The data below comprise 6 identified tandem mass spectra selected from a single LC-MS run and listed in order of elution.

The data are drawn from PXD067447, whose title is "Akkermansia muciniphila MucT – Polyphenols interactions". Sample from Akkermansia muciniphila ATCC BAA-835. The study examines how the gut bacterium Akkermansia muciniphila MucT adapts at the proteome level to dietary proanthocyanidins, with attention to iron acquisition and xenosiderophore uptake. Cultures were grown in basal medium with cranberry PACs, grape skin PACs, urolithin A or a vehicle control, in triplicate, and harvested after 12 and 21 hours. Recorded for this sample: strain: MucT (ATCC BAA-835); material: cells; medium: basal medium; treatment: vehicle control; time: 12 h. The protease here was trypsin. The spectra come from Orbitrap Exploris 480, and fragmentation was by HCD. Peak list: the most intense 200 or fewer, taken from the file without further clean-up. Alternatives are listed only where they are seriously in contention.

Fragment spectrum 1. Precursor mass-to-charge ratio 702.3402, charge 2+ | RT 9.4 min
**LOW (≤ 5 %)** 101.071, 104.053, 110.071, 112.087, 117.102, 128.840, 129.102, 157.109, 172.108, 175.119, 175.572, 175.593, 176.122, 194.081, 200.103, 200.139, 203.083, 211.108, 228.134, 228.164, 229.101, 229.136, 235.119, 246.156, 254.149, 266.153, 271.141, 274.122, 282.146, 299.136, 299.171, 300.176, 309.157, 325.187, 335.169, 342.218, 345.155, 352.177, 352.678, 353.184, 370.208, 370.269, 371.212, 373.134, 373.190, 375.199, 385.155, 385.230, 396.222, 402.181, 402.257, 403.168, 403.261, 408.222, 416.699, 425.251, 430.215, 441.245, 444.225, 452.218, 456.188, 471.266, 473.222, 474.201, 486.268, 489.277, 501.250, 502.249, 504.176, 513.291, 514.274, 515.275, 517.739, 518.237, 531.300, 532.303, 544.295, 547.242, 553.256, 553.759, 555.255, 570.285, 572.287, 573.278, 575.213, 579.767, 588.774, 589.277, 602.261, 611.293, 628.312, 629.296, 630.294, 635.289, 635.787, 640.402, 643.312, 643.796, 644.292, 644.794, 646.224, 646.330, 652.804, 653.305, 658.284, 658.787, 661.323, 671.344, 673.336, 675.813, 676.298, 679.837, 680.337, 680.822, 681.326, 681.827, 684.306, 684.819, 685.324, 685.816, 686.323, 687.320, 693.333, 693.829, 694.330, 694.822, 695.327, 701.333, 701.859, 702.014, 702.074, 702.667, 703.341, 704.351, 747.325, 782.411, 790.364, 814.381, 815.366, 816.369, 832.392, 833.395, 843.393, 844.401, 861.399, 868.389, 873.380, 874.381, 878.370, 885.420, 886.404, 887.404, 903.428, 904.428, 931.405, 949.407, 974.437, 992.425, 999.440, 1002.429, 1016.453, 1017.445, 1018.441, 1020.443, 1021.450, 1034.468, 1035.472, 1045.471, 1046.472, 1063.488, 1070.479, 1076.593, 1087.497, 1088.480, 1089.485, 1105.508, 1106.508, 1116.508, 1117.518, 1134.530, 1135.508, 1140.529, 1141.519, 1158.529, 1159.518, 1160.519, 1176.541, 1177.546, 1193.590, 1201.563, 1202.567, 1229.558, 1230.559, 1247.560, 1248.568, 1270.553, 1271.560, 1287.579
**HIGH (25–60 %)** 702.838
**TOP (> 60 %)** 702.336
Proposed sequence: VQAAMAEGDERAR (confidence 99%)
Backbone bonds with an ion: 12 of 12; Measured neutral mass: 1402.666 Da
Assigned peaks:
  175.119 y1
  246.156 y2
  402.257 y3
  531.300 y4
  646.330 y5
  352.177 y6++
  832.392 y7
  416.699 y7++
  903.428 y8
  452.218 y8++
  1034.468 y9
  517.739 y9++
  1105.508 y10
  553.256 y10++
  1176.541 y11
  588.774 y11++
  652.804 y12++
  228.134 b2
  299.171 b3
  370.208 b4
  501.250 b5
  572.287 b6
  873.380 b9
  1002.429 b10
  1158.529 b11
  579.767 b11++
  1229.558 b12
  157.109 y1-H2O
  385.230 y3-NH3
  513.291 y4-H2O
  514.274 y4-NH3
  628.312 y5-H2O
  629.296 y5-NH3
  686.323 y6-NH3
  814.381 y7-H2O
  815.366 y7-NH3
  885.420 y8-H2O
  886.404 y8-NH3
  1016.453 y9-H2O
  1017.445 y9-NH3
  1087.497 y10-H2O
  1088.480 y10-NH3
  1159.518 y11-NH3
  1287.579 y12-NH3
  643.796 y12-H2O++
  644.292 y12-NH3++
  211.108 b2-NH3
  282.146 b3-NH3
  555.255 b6-NH3
  684.306 b7-NH3
  200.139 a2
  544.295 a6
  1201.563 a12
  693.333 precursor-H2O++
  702.336 precursor++
  172.108 QA-CO internal
  200.103 QA internal
  203.083 AM internal
  271.141 QAA internal
  274.122 AAM internal
  373.134 AEGD internal
  402.181 QAAM internal
  403.168 AMAE internal
  101.071 Imm-Q
  104.053 Imm-M
  112.087 Imm-R-NH3
  176.122 y1 isotope
  229.136 b2 isotope
  300.176 b3 isotope
  352.678 y6++ isotope
  371.212 b4 isotope
  403.261 y3 isotope
  502.249 b5 isotope
  515.275 y4-NH3 isotope
  518.237 y9++ isotope
  532.303 y4 isotope
  553.759 y10++ isotope
  589.277 y11++ isotope
  644.794 y12-NH3++ isotope
  653.305 y12++ isotope
  687.320 y6-NH3 isotope
  693.829 precursor-H2O++ isotope
  694.330 precursor-H2O++ 2nd isotope
  702.838 precursor++ isotope
  703.341 precursor++ 2nd isotope
  816.369 y7-NH3 isotope
  833.395 y7 isotope
  874.381 b9 isotope
  887.404 y8-NH3 isotope
  904.428 y8 isotope
  1018.441 y9-NH3 isotope
  1035.472 y9 isotope
  1089.485 y10-NH3 isotope
  1106.508 y10 isotope
  1160.519 y11-NH3 isotope
  1177.546 y11 isotope
  1202.567 a12 isotope
  1230.559 b12 isotope

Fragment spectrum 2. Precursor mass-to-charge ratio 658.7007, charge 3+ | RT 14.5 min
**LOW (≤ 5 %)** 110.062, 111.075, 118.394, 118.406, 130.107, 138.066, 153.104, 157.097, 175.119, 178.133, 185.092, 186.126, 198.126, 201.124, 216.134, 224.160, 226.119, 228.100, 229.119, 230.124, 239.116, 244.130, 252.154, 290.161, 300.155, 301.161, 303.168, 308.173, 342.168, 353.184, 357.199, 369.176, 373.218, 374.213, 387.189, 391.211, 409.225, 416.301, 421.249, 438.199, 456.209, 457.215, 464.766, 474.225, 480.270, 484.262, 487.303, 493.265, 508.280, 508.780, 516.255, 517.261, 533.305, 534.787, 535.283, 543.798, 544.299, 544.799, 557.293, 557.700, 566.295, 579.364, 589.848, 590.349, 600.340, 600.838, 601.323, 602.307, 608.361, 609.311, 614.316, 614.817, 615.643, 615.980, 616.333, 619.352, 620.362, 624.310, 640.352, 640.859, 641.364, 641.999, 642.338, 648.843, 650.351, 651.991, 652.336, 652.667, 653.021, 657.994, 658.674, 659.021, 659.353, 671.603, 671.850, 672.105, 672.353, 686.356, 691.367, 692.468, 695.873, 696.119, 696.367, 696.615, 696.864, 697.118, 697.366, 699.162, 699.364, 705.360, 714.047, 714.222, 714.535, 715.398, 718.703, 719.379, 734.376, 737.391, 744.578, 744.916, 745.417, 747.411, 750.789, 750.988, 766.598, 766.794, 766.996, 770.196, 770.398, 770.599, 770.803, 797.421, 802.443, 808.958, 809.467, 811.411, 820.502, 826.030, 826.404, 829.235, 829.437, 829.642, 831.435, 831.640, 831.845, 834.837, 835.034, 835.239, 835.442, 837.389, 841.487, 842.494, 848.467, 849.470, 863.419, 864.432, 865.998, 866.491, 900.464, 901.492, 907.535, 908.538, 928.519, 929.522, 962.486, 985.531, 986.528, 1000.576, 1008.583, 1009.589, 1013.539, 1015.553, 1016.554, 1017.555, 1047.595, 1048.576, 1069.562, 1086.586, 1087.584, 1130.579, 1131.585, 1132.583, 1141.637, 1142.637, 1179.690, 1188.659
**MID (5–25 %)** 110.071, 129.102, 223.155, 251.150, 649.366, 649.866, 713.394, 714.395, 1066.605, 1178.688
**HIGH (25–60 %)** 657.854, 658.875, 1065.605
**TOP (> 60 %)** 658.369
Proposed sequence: DKNKPFMLVVGHKAPHR (confidence 90%)
Backbone bonds with an ion: 11 of 16; Measured neutral mass: 1973.080 Da
Assigned peaks:
  175.119 y1
  409.225 y3
  480.270 y4
  608.361 y5
  373.218 y6++
  802.443 y7
  1000.576 y9
  744.916 y13++
  808.958 y14++
  865.998 y15++
  620.362 y16+++
  244.130 b2
  226.119 b2-H2O
  566.295 b5-NH3
  216.134 a2
  653.021 precursor-NH3+++
  110.071 Imm-H
  111.075 Imm-H isotope
  745.417 y13++ isotope
  809.467 y14++ isotope
Likely interfering peptide: DLASSKPELQAR [z=2] - b2 229.119, b3 300.155, y3 374.213, b4 387.189, b7 699.364, y6 713.394, y7 841.487, y8 928.519, y9 1015.553, y10 1086.586

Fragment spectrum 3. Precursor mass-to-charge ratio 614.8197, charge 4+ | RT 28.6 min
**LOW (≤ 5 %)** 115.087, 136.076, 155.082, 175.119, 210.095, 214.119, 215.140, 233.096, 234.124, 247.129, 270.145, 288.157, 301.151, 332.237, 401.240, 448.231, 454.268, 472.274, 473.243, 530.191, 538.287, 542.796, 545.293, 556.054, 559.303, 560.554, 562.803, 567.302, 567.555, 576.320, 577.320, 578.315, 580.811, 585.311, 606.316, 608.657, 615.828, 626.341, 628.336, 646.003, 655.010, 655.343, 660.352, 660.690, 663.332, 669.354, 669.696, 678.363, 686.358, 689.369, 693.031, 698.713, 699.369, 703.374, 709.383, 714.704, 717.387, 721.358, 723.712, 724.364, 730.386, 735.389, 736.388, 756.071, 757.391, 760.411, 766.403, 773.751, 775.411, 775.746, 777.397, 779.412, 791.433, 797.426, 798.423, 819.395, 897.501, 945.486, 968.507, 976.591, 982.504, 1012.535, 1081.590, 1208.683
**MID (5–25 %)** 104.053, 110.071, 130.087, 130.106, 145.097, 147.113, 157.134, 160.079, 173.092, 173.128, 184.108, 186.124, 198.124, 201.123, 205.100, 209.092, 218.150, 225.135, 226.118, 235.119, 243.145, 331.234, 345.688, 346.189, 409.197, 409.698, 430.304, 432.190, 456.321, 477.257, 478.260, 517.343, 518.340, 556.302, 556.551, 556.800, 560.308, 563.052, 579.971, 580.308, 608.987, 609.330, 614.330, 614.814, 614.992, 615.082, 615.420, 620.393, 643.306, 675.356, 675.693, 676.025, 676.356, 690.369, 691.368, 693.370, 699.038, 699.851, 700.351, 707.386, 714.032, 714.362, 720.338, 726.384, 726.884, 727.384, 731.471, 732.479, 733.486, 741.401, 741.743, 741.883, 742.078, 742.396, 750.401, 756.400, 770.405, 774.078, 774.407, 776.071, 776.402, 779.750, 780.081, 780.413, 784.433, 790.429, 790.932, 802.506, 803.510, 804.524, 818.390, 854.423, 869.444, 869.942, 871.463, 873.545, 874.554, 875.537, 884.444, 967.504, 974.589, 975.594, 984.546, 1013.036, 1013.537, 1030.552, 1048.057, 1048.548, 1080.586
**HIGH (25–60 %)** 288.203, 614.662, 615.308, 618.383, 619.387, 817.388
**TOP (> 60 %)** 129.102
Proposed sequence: MGKDPITCRPADLIKPGMEDLR (confidence 90%)
Backbone bonds with an ion: 9 of 21; Measured neutral mass: 2455.250 Da
Assigned peaks:
  175.119 y1
  288.203 y2
  720.338 y6
  817.388 y7
  409.197 y7++
  945.486 y8
  473.243 y8++
  1013.036 y18++
  675.693 y18+++
  714.032 y19+++
  432.190 b4
  643.306 b12++
  699.851 b13++
  756.400 b14++
  797.426 y14-NH3++
  614.814 precursor++++
  104.053 Imm-M
  409.698 y7++ isotope
  676.025 y18+++ isotope
  676.356 y18+++ 2nd isotope
  700.351 b13++ isotope
  714.362 y19+++ isotope
  818.390 y7 isotope
  819.395 y7 2nd isotope
  1013.537 y18++ isotope
Likely interfering peptide: NKPHVNVGTIGHVDHGKTSLTAAITSVLAK [z=5] - y1 147.113, y2 218.150, b2 243.145, y3 331.234, y4 430.304, b4 477.257, y6 618.383, b6 690.369, y7 731.471, y8 802.506, y9 873.545, y10 974.589

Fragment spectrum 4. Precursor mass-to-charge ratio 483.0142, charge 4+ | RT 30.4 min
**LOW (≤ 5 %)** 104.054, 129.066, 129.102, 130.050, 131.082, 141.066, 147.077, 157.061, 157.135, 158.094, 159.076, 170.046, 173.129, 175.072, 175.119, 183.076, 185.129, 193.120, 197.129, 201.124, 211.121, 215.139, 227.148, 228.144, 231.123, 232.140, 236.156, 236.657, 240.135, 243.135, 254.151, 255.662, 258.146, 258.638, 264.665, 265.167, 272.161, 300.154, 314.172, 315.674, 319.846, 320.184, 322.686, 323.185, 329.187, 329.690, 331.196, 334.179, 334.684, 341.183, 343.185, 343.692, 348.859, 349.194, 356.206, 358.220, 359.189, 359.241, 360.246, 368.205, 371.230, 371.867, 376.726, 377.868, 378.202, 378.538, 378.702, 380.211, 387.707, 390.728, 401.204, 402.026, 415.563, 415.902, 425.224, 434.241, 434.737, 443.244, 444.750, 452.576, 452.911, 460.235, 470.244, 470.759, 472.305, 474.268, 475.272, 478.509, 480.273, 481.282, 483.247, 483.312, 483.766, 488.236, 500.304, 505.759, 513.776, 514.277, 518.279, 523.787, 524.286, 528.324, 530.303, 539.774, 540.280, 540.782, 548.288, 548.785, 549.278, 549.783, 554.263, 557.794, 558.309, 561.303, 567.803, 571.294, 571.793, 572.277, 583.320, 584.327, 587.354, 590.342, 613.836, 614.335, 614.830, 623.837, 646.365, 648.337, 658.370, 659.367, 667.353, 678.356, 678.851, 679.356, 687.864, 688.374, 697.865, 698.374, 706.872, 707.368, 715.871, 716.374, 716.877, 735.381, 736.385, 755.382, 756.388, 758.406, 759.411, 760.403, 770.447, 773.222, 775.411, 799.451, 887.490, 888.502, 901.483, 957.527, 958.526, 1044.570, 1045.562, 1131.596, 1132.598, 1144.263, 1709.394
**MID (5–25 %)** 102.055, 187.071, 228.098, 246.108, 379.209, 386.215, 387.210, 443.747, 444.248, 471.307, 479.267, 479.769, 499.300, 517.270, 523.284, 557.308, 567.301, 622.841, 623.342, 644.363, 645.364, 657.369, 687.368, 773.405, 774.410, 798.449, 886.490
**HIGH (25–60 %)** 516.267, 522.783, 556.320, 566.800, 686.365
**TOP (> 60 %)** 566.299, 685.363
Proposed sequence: ARASLGEISSALEKHFGR (confidence 99%)
Backbone bonds with an ion: 15 of 17; Measured neutral mass: 1928.028 Da
Assigned peaks:
  175.119 y1
  232.140 y2
  379.209 y3
  516.267 y4
  258.638 y4++
  644.363 y5
  322.686 y5++
  773.405 y6
  387.210 y6++
  886.490 y7
  443.747 y7++
  957.527 y8
  479.267 y8++
  319.846 y8+++
  522.783 y9++
  348.859 y9+++
  1131.596 y10
  566.299 y10++
  377.868 y10+++
  622.841 y11++
  415.563 y11+++
  715.871 y13++
  228.144 b2
  386.215 b4
  499.300 b5
  556.320 b6
  685.363 b7
  343.185 b7++
  798.449 b8
  443.244 b9++
  158.094 y1-NH3
  314.172 y5-NH3++
  513.776 y9-H2O++
  613.836 y11-H2O++
  678.356 y12-H2O++
  706.872 y13-H2O++
  211.121 b2-NH3
  368.205 b4-H2O
  667.353 b7-H2O
  334.179 b7-H2O++
  434.241 b9-H2O++
  358.220 a4
  471.307 a5
  528.324 a6
  657.369 a7
  770.447 a8
  478.509 precursor-H2O++++
  131.082 AS-CO internal
  141.066 AS-H2O internal
  147.077 SS-CO internal
  157.061 SS-H2O internal
  157.135 AL-CO internal
  159.076 AS internal
  173.129 SL-CO internal
  175.072 SS internal
  185.129 AL internal
  187.071 GE internal
  201.124 SL internal
  215.139 EI-CO internal
  228.098 SSA-H2O internal
  240.135 EK-H2O internal
  243.135 EI internal
  246.108 SSA internal
  254.151 ASL-H2O internal
  258.146 EK internal
  272.161 ASL internal
  300.154 LGE internal
  371.230 LEK internal
  401.204 SALE internal
  102.055 Imm-E
  323.185 y5++ isotope
  349.194 y9+++ isotope
  378.202 y10+++ isotope
  378.538 y10+++ 2nd isotope
  380.211 y3 isotope
  444.248 y7++ isotope
  444.750 y7++ 2nd isotope
  479.769 y8++ isotope
  480.273 y8++ 2nd isotope
  500.304 b5 isotope
  517.270 y4 isotope
  523.284 y9++ isotope
  523.787 y9++ 2nd isotope
  524.286 y9++ 3rd isotope
  566.800 y10++ isotope
  567.301 y10++ 2nd isotope
  567.803 y10++ 3rd isotope
  614.335 y11-H2O++ isotope
  623.342 y11++ isotope
  645.364 y5 isotope
  646.365 y5 2nd isotope
  658.370 a7 isotope
  659.367 a7 2nd isotope
  686.365 b7 isotope
  687.368 b7 2nd isotope
  688.374 b7 3rd isotope
  707.368 y13-H2O++ isotope
  716.374 y13++ isotope
  716.877 y13++ 2nd isotope
  774.410 y6 isotope
  775.411 y6 2nd isotope
  799.451 b8 isotope
  887.490 y7 isotope
  958.526 y8 isotope
  1132.598 y10 isotope

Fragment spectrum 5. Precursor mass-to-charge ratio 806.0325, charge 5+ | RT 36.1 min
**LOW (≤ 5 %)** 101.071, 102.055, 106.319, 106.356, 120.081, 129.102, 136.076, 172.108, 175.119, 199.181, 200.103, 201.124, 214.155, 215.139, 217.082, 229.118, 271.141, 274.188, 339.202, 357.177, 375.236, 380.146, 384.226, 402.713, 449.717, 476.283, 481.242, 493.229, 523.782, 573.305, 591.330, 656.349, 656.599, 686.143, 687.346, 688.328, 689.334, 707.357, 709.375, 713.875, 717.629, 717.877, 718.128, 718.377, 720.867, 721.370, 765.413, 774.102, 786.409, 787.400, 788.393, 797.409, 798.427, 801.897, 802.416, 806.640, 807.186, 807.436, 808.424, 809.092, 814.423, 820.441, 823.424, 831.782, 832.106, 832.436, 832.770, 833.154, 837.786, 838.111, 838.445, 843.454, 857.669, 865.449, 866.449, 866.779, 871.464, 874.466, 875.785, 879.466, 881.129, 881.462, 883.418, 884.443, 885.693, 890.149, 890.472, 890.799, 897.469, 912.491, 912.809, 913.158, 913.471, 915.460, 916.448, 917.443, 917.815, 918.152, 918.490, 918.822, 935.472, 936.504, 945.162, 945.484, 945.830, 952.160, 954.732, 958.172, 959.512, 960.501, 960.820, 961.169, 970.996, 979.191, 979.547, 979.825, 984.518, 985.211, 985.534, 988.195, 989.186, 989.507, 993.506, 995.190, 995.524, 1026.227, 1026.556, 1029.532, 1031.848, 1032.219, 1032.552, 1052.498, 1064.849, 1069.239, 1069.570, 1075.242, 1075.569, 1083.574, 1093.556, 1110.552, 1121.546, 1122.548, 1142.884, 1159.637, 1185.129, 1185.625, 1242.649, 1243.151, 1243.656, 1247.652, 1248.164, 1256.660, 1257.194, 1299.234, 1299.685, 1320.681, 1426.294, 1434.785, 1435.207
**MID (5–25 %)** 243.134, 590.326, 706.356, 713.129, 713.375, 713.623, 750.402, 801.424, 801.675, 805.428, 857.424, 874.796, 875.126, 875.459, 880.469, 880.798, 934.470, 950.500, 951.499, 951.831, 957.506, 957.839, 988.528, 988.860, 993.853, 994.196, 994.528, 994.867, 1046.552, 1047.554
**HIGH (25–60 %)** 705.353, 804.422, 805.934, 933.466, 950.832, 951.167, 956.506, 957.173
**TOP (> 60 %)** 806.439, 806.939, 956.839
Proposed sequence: QAAIDSGKEPIIGVNKYRLEQEAQIDILEVDNTTVR (confidence 90%)
Backbone bonds with an ion: 17 of 35; Measured neutral mass: 4025.126 Da
Assigned peaks:
  175.119 y1
  274.188 y2
  375.236 y3
  476.283 y4
  590.326 y5
  705.353 y6
  804.422 y7
  402.713 y7++
  933.466 y8
  1046.552 y9
  523.782 y9++
  1159.637 y10
  802.416 y20+++
  200.103 b2
  271.141 b3
  384.226 b4
  837.786 b23+++
  880.469 b24+++
  918.152 b25+++
  956.506 b26+++
  573.305 y5-NH3
  687.346 y6-H2O
  688.328 y6-NH3
  786.409 y7-H2O
  787.400 y7-NH3
  915.460 y8-H2O
  1256.660 y11-H2O
  913.471 y16-H2O++
  481.242 b5-H2O
  883.418 b9-NH3
  1093.556 b11-NH3
  1083.574 b20-NH3++
  1247.652 b23-NH3++
  101.071 a1
  172.108 a2
  201.124 TV internal
  215.139 LE-CO internal
  229.118 ID internal
  243.134 LE internal
  357.177 QID internal
  102.055 Imm-E
  136.076 Imm-Y
  591.330 y5 isotope
  689.334 y6-NH3 isotope
  706.356 y6 isotope
  707.357 y6 2nd isotope
  805.428 y7 isotope
  880.798 b24+++ isotope
  881.129 b24+++ 2nd isotope
  881.462 b24+++ 3rd isotope
  918.490 b25+++ isotope
  918.822 b25+++ 2nd isotope
  934.470 y8 isotope
  935.472 y8 2nd isotope
  956.839 b26+++ isotope
  957.173 b26+++ 2nd isotope
  957.506 b26+++ 3rd isotope
  1047.554 y9 isotope
  1248.164 b23-NH3++ isotope

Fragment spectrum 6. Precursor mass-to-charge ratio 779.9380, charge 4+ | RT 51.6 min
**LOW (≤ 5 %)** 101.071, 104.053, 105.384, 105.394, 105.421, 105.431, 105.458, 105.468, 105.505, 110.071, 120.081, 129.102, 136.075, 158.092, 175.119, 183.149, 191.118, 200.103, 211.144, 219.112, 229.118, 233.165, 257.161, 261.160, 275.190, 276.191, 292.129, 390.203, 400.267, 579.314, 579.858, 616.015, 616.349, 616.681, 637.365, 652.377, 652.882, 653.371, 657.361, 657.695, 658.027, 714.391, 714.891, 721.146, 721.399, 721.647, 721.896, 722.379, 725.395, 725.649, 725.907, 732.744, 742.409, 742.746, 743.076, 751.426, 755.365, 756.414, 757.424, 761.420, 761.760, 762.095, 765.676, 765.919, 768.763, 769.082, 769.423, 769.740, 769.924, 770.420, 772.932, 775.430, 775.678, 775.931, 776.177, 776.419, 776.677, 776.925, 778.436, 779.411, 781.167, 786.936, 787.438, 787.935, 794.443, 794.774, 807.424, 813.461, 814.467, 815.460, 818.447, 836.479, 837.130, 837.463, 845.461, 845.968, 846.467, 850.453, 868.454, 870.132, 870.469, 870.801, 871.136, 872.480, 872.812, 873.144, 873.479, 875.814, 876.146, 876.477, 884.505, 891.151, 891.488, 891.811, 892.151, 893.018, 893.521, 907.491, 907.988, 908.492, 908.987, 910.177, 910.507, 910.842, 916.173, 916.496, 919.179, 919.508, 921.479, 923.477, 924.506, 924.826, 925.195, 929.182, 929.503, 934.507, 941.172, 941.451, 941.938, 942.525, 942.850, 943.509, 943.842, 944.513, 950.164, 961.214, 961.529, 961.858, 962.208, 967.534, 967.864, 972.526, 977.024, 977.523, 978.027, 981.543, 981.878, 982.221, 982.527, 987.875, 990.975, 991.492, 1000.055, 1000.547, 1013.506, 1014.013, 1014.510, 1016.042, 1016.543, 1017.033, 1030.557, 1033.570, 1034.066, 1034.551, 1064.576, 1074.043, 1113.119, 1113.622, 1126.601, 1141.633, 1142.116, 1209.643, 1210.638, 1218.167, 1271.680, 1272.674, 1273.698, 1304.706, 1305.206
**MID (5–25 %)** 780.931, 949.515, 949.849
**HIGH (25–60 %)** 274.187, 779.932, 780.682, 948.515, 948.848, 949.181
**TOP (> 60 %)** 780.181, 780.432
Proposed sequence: AFPILRDLMVDRSALDRIIAAGGYIDVR (confidence 90%)
Backbone bonds with an ion: 17 of 27; Measured neutral mass: 3115.723 Da
Assigned peaks:
  175.119 y1
  274.187 y2
  722.379 y6
  390.203 y7++
  850.453 y8
  921.479 y9
  1034.551 y10
  652.377 y12++
  845.461 y16++
  616.015 y17+++
  1030.557 y19++
  768.763 y21+++
  934.507 y25+++
  219.112 b2
  813.461 b7
  1271.680 b11
  714.391 b12++
  907.491 b16++
  657.361 b17+++
  732.744 b19+++
  756.414 b20+++
  872.480 b24+++
  910.177 b25+++
  948.515 b26+++
  981.543 b27+++
  158.092 y1-NH3
  257.161 y2-NH3
  1016.543 y10-H2O
  972.526 y18-NH3++
  977.024 b17-NH3++
  1033.570 b18-NH3++
  1218.167 b23-NH3++
  191.118 a2
  775.430 precursor-H2O++++
  775.678 precursor-NH3++++
  779.932 precursor++++
  183.149 PI-CO internal
  200.103 AAG internal
  211.144 PI internal
  229.118 DL internal
  104.053 Imm-M
  120.081 Imm-F
  136.075 Imm-Y
  275.190 y2 isotope
  276.191 y2 2nd isotope
  616.349 y17+++ isotope
  616.681 y17+++ 2nd isotope
  652.882 y12++ isotope
  657.695 b17+++ isotope
  658.027 b17+++ 2nd isotope
  714.891 b12++ isotope
  775.931 precursor-NH3++++ isotope
  776.177 precursor-NH3++++ 2nd isotope
  780.181 precursor++++ isotope
  780.432 precursor++++ 2nd isotope
  780.682 precursor++++ 3rd isotope
  814.467 b7 isotope
  845.968 y16++ isotope
  846.467 y16++ 2nd isotope
  872.812 b24+++ isotope
  873.144 b24+++ 2nd isotope
  873.479 b24+++ 3rd isotope
  907.988 b16++ isotope
  908.492 b16++ 2nd isotope
  908.987 b16++ 3rd isotope
  910.507 b25+++ isotope
  910.842 b25+++ 2nd isotope
  948.848 b26+++ isotope
  949.181 b26+++ 2nd isotope
  949.515 b26+++ 3rd isotope
  977.523 b17-NH3++ isotope
  978.027 b17-NH3++ 2nd isotope
  981.878 b27+++ isotope
  1034.066 b18-NH3++ isotope
  1272.674 b11 isotope